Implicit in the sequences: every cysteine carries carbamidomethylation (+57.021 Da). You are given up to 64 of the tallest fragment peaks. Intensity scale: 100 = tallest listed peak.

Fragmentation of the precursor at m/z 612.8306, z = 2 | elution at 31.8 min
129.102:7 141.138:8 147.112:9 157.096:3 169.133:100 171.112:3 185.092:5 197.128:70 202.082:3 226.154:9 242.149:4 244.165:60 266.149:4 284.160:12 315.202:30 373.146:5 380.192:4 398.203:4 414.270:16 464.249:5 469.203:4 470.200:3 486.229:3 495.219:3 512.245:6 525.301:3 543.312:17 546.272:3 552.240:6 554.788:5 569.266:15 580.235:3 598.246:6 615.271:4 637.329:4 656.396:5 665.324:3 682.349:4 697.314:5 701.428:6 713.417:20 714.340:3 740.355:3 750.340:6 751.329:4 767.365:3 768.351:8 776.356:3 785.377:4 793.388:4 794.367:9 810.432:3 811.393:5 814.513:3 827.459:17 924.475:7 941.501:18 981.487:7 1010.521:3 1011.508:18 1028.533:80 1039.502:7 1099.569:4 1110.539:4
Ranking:
1. (+26)-VASNNGIEVAPK	tentative, 50%
Neutral mass: 1223.647 Da
Assigned peaks: 147.112 (y1), 244.165 (y2), 315.202 (y3), 414.270 (y4), 543.312 (y5), 656.396 (y6), 713.417 (y7), 827.459 (y8), 941.501 (y9), 1028.533 (y10), 1099.569 (y11), 197.128 (b2), 284.160 (b3), 398.203 (b4), 512.245 (b5), 569.266 (b6), 682.349 (b7), 811.393 (b8), 129.102 (y1-H2O), 226.154 (y2-H2O), 525.301 (y5-H2O), 810.432 (y8-NH3), 924.475 (y9-NH3), 1010.521 (y10-H2O), 1011.508 (y10-NH3), 266.149 (b3-H2O), 380.192 (b4-H2O), 495.219 (b5-NH3), 552.240 (b6-NH3), 665.324 (b7-NH3), 793.388 (b8-H2O), 794.367 (b8-NH3), 169.133 (a2), 171.112 (internal GI), 202.082 (internal SN), 373.146 (internal SNNG)

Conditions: Taxon: Flavobacterium johnsoniae UW101. Conditions of this sample: strain: UW101; extract: SDS-PAGE gel bands, trypsin digest. Protein digestion was performed with trypsin. Instrument = Orbitrap Fusion Lumos.